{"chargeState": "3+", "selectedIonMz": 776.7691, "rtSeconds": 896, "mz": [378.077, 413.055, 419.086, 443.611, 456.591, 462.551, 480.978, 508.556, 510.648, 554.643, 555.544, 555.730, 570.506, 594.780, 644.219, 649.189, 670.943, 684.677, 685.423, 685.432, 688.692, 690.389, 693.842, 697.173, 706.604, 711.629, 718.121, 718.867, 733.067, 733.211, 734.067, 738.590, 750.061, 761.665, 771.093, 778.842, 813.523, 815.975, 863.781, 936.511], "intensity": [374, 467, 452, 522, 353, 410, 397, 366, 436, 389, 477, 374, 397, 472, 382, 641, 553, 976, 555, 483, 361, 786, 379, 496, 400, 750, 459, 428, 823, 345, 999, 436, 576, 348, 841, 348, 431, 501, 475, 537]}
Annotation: 685.423: y6, 734.067: y18^3+, 771.093: parent-NH3^3+, 813.523: y7
Potential peptides: {"KTEVHESYYKHLKPLQSKL": 0.60}

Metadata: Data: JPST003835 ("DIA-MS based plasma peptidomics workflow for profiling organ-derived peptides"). The material is from Mus musculus. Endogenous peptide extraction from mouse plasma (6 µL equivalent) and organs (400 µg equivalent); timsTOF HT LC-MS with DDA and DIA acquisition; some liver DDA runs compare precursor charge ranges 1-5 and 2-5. The samples were not digested with a protease. Acquisition was done on timsTOF HT.